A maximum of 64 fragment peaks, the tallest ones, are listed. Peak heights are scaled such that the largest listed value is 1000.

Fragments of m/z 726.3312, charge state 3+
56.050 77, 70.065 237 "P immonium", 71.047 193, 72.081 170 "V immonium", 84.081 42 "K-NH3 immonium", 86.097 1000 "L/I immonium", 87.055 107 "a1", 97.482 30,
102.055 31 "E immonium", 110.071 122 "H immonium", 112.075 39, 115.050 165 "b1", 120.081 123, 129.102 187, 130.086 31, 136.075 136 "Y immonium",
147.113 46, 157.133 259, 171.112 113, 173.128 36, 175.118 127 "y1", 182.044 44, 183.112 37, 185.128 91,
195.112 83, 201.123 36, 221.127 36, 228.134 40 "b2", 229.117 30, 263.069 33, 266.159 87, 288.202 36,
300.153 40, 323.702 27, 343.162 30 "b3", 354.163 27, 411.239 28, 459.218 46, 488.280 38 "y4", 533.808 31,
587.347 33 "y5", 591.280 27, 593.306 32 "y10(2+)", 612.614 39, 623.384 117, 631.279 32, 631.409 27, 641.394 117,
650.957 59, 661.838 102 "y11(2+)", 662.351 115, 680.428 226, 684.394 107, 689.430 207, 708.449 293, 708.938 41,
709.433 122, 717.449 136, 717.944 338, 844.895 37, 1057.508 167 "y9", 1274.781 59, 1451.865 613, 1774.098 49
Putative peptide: (carb)-ALDM(ox)SYDHKPEDEVELAR [60%]
Observed mass: 2175.972 Da

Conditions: Species sampled: Homo sapiens. Sample conditions: strain: SH-SY5Y; material: cell lysate tryptic digest (pooled, untreated cells); treatment: tyrosinase conversion; dose: tyrosinase:peptide 10:1. Proteins were subjected to digestion with trypsin. Analysis was carried out on Q Exactive.